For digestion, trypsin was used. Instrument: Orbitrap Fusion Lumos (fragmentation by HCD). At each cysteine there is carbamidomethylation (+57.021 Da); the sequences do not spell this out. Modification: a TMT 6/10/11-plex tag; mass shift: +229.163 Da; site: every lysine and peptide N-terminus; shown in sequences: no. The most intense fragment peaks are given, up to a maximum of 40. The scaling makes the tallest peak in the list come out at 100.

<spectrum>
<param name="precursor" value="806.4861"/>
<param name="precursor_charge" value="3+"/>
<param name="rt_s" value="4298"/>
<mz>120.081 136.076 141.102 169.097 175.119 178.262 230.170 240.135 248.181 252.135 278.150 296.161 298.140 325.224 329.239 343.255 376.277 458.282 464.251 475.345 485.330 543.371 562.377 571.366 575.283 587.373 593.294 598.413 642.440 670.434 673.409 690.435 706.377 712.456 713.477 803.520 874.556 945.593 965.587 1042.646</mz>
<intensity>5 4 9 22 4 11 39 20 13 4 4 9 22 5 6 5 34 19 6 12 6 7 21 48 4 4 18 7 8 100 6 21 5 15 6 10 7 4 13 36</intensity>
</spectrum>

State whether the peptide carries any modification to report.
No, there is none to report.

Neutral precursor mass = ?
Using (m/z − 1.00728) × 3, the mass is 2416.436 Da.

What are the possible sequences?
VELVPPTPAEIPAAIQSVK
Chance of being right: 99%

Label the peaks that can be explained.
- 376.28: y1
- 475.35: y2
- 562.38: y3
- 690.44: y4
- 803.52: y5
- 874.56: y6
- 945.59: y7
- 1042.65: y8
- 329.24: b1
- 458.28: b2
- 571.37: b3
- 670.43: b4
- 965.59: b7
- 673.41: y4-NH3
- 543.37: a3
- 642.44: a4
- 141.10: PA-CO internal
- 169.10: PA internal
- 240.14: PAA internal
- 278.15: PPT-H2O internal
- 296.16: PPT internal
- 298.14: PAE internal
- 464.25: PPTPA internal
- 593.29: PPTPAE internal
- 230.17: cleaved tag

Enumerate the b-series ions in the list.
b1, b2, b3, b4 and b7.